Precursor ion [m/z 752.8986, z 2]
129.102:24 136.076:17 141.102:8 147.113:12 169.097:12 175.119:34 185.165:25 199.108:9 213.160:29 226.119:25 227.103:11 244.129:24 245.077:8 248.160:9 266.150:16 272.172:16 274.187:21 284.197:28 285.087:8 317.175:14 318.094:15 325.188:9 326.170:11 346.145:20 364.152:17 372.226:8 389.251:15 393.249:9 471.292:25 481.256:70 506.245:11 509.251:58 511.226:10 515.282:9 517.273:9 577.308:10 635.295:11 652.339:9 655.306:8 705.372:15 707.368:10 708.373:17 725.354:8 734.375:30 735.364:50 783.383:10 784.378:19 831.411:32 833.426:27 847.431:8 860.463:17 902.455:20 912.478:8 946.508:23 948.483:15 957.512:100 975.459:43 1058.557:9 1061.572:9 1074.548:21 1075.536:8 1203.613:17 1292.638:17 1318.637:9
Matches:
1) IVAFVGSPVETEEK, firm
Modifications: none
Precursor mass error: +0.4 ppm
Matched intensity: 19%
Backbone bonds with an ion: 7 of 13
Observed mass: 1503.783 Da
Explained peaks: {"y1": 147.11, "y4": 506.25, "y5": 635.30, "y7": 831.41, "y9": 975.46, "y12": 1292.64, "b2": 213.16, "b3": 284.20, "y1-H2O": 129.10, "a2": 185.17}

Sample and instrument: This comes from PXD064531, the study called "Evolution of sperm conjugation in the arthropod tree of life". The digest was prepared with trypsin. Instrument for these spectra: Orbitrap Fusion Lumos.